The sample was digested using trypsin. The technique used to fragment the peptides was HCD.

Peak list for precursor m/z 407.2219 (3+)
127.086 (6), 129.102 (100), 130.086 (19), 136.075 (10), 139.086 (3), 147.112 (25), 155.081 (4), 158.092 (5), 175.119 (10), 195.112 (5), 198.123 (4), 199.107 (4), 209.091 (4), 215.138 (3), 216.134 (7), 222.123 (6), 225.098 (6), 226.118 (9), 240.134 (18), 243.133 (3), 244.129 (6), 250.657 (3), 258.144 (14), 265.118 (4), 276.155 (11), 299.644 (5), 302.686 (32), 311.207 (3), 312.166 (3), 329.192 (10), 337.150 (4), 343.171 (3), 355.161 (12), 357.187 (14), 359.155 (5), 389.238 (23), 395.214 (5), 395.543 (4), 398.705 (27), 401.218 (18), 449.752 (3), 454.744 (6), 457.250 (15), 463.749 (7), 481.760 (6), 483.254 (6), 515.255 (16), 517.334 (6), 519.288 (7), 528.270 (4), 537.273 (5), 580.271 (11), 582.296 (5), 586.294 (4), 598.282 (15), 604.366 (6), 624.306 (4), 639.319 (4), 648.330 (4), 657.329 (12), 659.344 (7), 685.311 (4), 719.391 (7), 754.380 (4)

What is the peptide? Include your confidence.
EKDKDSKLEK
Assignment confidence: 0.99
Also possible: nothing close

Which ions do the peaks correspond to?
m/z 129.102: y1-H2O
m/z 302.686: y5^2
m/z 147.112: y1
m/z 389.238: y3
m/z 130.086: y1-NH3
m/z 401.218: prec-H2O^3
m/z 240.134: b2-H2O
m/z 598.282: b5-H2O
m/z 258.144: b2
m/z 355.161: b3-H2O
m/z 276.155: y2
m/z 719.391: y6
m/z 463.749: b8-H2O^2
m/z 517.334: y4
m/z 481.760: y8^2
m/z 604.366: y5
m/z 483.254: b4-H2O
m/z 359.155: internal DKD
m/z 537.273: b9^2
m/z 299.644: b5-H2O^2
m/z 685.311: b6-H2O
m/z 528.270: b9-H2O^2
m/z 250.657: y4-NH3^2

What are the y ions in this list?
y1, y2, y3, y4, y5, y6 and y8.

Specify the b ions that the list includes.
b2 and b9.

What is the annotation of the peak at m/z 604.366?
At m/z 604.366: y5, corresponding to the last 5 residues (SKLEK), charge 1+.